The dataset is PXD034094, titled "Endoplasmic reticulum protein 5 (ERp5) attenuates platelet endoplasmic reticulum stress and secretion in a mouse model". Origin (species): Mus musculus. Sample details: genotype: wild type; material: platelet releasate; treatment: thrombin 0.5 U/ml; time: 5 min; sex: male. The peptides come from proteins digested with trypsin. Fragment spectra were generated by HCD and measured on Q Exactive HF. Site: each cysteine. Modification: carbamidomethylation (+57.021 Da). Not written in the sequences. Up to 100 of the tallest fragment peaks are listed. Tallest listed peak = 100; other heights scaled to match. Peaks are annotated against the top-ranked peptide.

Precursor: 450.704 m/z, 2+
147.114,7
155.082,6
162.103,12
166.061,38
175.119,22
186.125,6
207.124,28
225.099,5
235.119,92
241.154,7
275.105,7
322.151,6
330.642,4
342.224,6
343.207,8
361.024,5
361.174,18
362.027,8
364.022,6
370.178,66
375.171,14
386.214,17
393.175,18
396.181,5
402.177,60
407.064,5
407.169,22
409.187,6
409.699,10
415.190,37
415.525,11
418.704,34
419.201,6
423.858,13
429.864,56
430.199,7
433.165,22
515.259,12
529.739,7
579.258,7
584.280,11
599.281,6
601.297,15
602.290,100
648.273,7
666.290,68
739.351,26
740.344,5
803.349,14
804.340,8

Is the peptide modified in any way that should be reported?
Yes, oxidation on M6.

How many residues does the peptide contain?
7 residues in total.

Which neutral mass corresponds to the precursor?
Computed: 899.393 Da. Method: (m/z − 1.00728) × 2.

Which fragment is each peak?
175.119 y1+, 666.290 y5+, 803.349 y6+, 402.177 y6++, 235.119 b2+, 322.151 b3+, 579.258 b5+, 386.214 y3-CH4SO+, 515.259 y4-CH4SO+, 602.290 y5-CH4SO+, 648.273 y5-H2O+, 739.351 y6-CH4SO+, 370.178 y6-CH4SO++, 393.175 y6-H2O++, 207.124 a2+, 418.704 precursor-CH4SO++

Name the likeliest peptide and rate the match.
PHSEQM(ox)R
Chance of being right: 98%
Also possible: nothing close